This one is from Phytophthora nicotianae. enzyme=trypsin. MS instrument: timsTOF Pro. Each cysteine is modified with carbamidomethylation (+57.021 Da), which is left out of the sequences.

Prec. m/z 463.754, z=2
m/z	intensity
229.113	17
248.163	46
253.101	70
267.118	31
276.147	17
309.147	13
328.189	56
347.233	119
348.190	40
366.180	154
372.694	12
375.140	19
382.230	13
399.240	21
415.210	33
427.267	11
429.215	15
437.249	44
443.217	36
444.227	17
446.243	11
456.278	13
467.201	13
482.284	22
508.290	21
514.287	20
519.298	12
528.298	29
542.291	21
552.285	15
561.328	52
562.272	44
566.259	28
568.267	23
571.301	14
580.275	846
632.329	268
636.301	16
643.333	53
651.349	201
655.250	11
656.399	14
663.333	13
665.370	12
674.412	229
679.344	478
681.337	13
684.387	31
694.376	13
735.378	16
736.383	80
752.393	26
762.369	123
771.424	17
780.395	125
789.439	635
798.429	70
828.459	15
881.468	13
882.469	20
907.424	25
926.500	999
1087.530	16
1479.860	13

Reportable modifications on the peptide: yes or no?
None to report.

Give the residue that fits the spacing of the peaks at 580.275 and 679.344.
Here the gap is 99.069, a match for valine (V) with its residue mass of 99.068.

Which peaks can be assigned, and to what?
{"248.16": "y(2) +TK", "347.23": "y(3) +V", "561.33": "y(5) +VD", "674.41": "y(6) +L", "789.44": "y(7) +D", "366.18": "b(3) +HDL", "580.28": "b(5) +VD", "679.34": "b(6) +V", "780.40": "b(7) +T", "656.40": "y(6)-H2O", "771.42": "y(7)-H2O", "562.27": "b(5)-H2O", "552.29": "a(5)", "651.35": "a(6)", "926.50": "precursor", "328.19": "int DLV", "443.22": "int DLVD"}

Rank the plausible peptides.
HDLVDVTK (prob. 99%)

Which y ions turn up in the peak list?
y2, y3, y5, y6 and y7.

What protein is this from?
Alpha-N-acetylglucosaminidase (AM587_10013966, A0A0W8DC69), residues 788 to 795; number of other genes with the same peptide: 5.